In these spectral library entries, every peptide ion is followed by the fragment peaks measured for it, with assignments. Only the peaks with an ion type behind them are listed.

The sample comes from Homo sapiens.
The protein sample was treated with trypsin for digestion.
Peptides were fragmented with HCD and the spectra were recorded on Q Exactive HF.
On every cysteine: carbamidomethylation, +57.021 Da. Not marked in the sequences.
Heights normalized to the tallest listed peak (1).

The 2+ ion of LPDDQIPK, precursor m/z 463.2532
101.071 [0.09] Q immonium
129.103 [0.30] y1-H2O
130.087 [0.11] y1-NH3
147.113 [0.25] y1
183.149 [0.12] a2
211.144 [0.07] b2
226.155 [0.19] y2-H2O
244.166 [1.00] y2
328.114 [0.19] internal PDD
357.250 [0.05] y3
359.120 [0.20] internal DDQ
406.711 [0.98] y7 2+
456.173 [0.60] internal PDDQ
485.309 [0.07] y4
541.263 [0.22] a5
551.247 [0.06] b5-H2O
552.233 [0.04] b5-NH3
569.257 [0.38] b5
600.336 [0.17] y5
715.363 [0.48] y6
812.416 [0.27] y7
Match confidence: confident

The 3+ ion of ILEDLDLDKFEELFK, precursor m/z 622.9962
102.055 [0.10] E immonium
120.081 [0.80] F immonium
129.102 [0.49] y1-H2O
130.087 [0.14] y1-NH3
147.113 [0.39] y1
199.181 [1.00] a2
201.123 [0.11] internal DL-CO
215.139 [0.29] internal LE-CO
227.066 [0.09] internal ED-H2O
227.175 [0.25] b2
229.119 [0.12] internal DL
243.134 [0.16] internal LE
245.077 [0.16] internal ED
294.181 [0.32] y2
340.150 [0.09] internal LED-H2O
344.145 [0.16] internal DLD
358.161 [0.16] internal LED
536.311 [0.09] y4
642.330 [0.11] y10 2+
665.355 [0.12] y5
756.384 [0.13] y12 2+
812.414 [0.28] y6
1283.652 [0.10] y10
Match confidence: confident

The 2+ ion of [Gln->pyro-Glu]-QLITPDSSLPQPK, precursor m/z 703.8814
129.102 [0.14] y1-H2O
147.113 [0.05] y1
171.114 [0.05] internal TP-CO
185.092 [0.09] internal PD-CO
187.144 [0.18] internal IT-CO
197.129 [0.21] a2
199.108 [0.04] internal TP
213.088 [0.20] internal PD
215.139 [0.45] internal IT
225.123 [0.04] b2
226.119 [0.22] internal PQ
226.155 [0.14] y2-H2O
244.166 [0.88] y2
300.120 [0.21] internal PDS
310.212 [0.20] a3
338.207 [0.25] b3
354.213 [0.03] y3-H2O
372.223 [0.03] y3
387.152 [0.03] internal PDSS
421.244 [0.10] b4-H2O
439.256 [0.59] b4
469.278 [1.00] y4
475.752 [0.04] y9-H2O 2+
476.250 [0.04] y9-H2O 2+ isotope
484.757 [0.34] y9 2+
500.237 [0.08] internal PDSSL
535.281 [0.04] y10 2+
582.363 [0.10] y5
669.394 [0.12] y6
756.425 [0.32] y7
871.455 [0.27] y8
968.505 [0.93] y9
1069.553 [0.05] y10
Match confidence: confident

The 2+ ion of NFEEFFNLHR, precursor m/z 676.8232
102.056 [0.16] E immonium
110.072 [0.11] H immonium
120.081 [0.94] F immonium
175.119 [0.40] y1
234.124 [1.00] a2
245.093 [0.18] b2-NH3
249.124 [0.10] internal FE-CO
262.119 [0.32] b2
277.119 [0.15] internal FE
295.151 [0.03] y2-NH3
312.178 [0.22] y2
374.135 [0.03] b3-NH3
391.161 [0.22] b3
409.187 [0.02] internal FFN
417.225 [0.03] y6 2+
425.262 [0.15] y3
473.235 [0.50] y7-NH3 2+
522.279 [0.04] y4-NH3
539.305 [0.25] y4
686.375 [0.36] y5
833.443 [0.44] y6
944.476 [0.04] y7-H2O
945.474 [0.04] y7-H2O isotope
962.485 [0.38] y7
1073.519 [0.05] y8-H2O
1091.528 [0.55] y8
Match confidence: confident

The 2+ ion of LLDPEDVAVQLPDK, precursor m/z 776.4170
101.071 [0.03] Q immonium
102.055 [0.07] E immonium
129.103 [0.05] y1-H2O
130.086 [0.04] y1-NH3
147.113 [0.16] y1
185.092 [0.20] internal DP-CO
199.108 [0.14] internal PE-CO
199.181 [1.00] a2
201.124 [0.04] internal LD-CO
213.087 [0.17] internal DP
227.103 [0.31] internal PE
227.175 [0.38] b2
228.134 [0.05] internal VQ
229.118 [0.04] internal LD
262.139 [0.11] y2
299.171 [0.15] internal AVQ
341.182 [0.05] y3-H2O
342.130 [0.52] internal DPE
342.202 [0.28] b3
359.192 [0.88] y3
412.254 [0.04] internal AVQL
441.198 [0.20] internal PEDV
454.269 [0.04] y4-H2O
457.157 [0.28] internal DPED
472.277 [0.24] y4
512.234 [0.14] internal PEDVA
583.308 [0.14] y5-NH3
600.337 [0.25] y5
605.819 [0.35] y11 2+
611.302 [0.05] internal PEDVAV
699.403 [0.23] y6
770.441 [0.46] y7
869.511 [0.21] y8
984.536 [0.34] y9
1113.578 [0.12] y10
1210.636 [0.39] y11
1325.653 [0.14] y12
Match confidence: confident

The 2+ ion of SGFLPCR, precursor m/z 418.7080
117.066 [0.04] a2
120.081 [1.00] F immonium
145.061 [0.07] b2
158.092 [0.03] y1-NH3
175.119 [0.21] y1
205.097 [0.05] internal GF
258.091 [0.04] internal PC
292.129 [0.15] b3
318.123 [0.04] y2-NH3
335.150 [0.03] y2
415.176 [0.08] y3-NH3
432.202 [0.60] y3
545.287 [0.22] y4
692.356 [0.07] y5
749.376 [0.03] y6
Match confidence: confident